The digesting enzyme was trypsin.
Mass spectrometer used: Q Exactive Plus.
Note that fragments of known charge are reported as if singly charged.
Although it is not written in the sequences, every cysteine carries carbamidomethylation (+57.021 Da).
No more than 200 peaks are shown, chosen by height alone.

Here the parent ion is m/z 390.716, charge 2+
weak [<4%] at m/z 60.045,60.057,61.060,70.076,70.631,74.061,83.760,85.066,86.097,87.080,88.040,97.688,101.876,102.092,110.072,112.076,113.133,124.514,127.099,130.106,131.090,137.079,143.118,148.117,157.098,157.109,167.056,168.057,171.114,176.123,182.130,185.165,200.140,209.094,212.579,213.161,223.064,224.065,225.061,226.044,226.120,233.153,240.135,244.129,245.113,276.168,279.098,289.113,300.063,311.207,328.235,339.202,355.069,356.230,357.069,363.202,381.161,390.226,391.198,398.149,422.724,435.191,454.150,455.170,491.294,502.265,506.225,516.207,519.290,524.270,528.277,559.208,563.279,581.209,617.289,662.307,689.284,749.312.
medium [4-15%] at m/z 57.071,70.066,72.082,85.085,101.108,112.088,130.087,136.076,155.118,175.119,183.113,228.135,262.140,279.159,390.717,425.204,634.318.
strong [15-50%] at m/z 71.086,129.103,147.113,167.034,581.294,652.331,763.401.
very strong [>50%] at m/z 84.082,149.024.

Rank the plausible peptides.
  KAGVYDK	99%

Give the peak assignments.
72.08 imm. V, 84.08 imm. K-17, 85.09 imm. K-17 isotope, 88.04 imm. D, 101.11 a1, 129.10 y1-18, 130.09 y1-17, 130.11 y1-18 isotope, 131.09 y1-17 isotope, 136.08 imm. Y, 137.08 imm. Y isotope, 147.11 y1, 148.12 y1 isotope, 182.13 b2-18, 183.11 b2-17, 200.14 b2, 228.14 int AGV, 240.14 b3-17, 244.13 y2-18, 245.11 y2-17, 262.14 y2, 328.24 a4, 339.20 b4-17, 356.23 b4, 390.72 precursor^2+, 391.20 int AGVY, 425.20 y3, 435.19 int GVYD, 502.27 b5-17, 519.29 b5, 524.27 y4, 563.28 y5-18, 581.29 y5, 617.29 b6-17, 634.32 b6, 652.33 y6

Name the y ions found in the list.
y1, y2, y3, y4, y5 and y6.

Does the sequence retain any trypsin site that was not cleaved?
1, namely after K1.